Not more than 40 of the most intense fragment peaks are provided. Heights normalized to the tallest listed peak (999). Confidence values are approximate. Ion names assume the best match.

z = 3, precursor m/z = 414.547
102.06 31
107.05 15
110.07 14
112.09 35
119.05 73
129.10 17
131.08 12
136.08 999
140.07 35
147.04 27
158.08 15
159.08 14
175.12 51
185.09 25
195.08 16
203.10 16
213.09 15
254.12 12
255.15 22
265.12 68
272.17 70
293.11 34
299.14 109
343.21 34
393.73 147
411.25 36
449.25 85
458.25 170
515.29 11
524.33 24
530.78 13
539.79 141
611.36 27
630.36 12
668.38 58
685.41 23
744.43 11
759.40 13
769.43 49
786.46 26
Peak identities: 175.12 (y1) | 272.17 (y2) | 685.41 (y6) | 343.21 (y6++) | 786.46 (y7) | 393.73 (y7++) | 458.25 (y8++) | 539.79 (y9++) | 255.15 (y2-NH3) | 411.25 (y3-NH3) | 524.33 (y4-NH3) | 611.36 (y5-NH3) | 668.38 (y6-NH3) | 769.43 (y7-NH3) | 449.25 (y8-H2O++) | 530.78 (y9-H2O++) | 299.14 (a2) | 131.08 (int(TG-CO)) | 159.08 (int(TG)) | 265.12 (int(YE-CO)) | 293.11 (int(YE)) | 102.06 (imm E) | 112.09 (imm R-NH3) | 136.08 (imm Y)
Matches:
  YYETGSIRPR: 99%
Modifications: none
Molecular formula: C55H84N16O17
Theoretical neutral mass: 1240.6200 Da
Intensity explained: 87%
Bonds covered: 6 of 9
Protein: Paired box protein Pax-6 (PAX6, P26367)
Location: 60-69
Precursor neutral mass: 1240.619 Da

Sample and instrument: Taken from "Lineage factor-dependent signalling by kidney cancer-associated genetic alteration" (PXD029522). Derived from Homo sapiens. The sample: material: cells; health: clear cell renal cell carcinoma; treatment: anti-PAX8 pull-down. Proteins were subjected to digestion with trypsin. The measurements used Q Exactive as the mass spectrometer and HCD for fragmentation.